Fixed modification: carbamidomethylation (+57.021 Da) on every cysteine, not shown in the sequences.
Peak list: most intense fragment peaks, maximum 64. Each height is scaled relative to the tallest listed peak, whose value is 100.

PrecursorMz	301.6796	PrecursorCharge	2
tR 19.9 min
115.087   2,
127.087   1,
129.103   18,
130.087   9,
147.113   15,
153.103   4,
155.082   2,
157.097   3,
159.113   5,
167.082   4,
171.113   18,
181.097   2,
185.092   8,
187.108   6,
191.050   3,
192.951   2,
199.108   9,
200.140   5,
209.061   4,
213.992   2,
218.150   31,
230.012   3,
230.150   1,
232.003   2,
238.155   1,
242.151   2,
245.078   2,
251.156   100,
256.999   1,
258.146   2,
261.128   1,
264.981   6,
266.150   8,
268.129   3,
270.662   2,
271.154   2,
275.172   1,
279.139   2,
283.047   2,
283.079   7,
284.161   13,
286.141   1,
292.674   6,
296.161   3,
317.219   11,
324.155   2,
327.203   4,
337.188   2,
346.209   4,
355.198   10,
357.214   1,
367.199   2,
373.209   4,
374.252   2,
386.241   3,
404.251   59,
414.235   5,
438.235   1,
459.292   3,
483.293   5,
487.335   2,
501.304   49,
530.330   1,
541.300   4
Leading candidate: TPSVAK (prob. 99%)
PTMs: none | Chemical formula: C26H47N7O9 | Intensity explained: 82% | Bonds covered: 5 of 5 | Order taken from the database: none
Identified fragments: 147.113 [y1], 218.150 [y2], 317.219 [y3], 404.251 [y4], 501.304 [y5], 251.156 [y5^2+], 199.108 [b2], 286.141 [b3], 129.103 [y1-H2O], 130.087 [y1-NH3], 200.140 [y2-H2O], 386.241 [y4-H2O], 483.293 [y5-H2O], 242.151 [y5-H2O^2+], 181.097 [b2-H2O], 268.129 [b3-H2O], 367.199 [b4-H2O], 438.235 [b5-H2O], 171.113 [a2], 258.146 [a3], 292.674 [p-H2O^2+], 157.097 [int. PS-CO], 159.113 [int. SV-CO], 167.082 [int. PS-H2O], 185.092 [int. PS], 187.108 [int. SV], 266.150 [int. PSV-H2O], 284.161 [int. PSV], 355.198 [int. PSVA]

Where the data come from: Material from Homo sapiens was analysed. Fragmentation | HCD.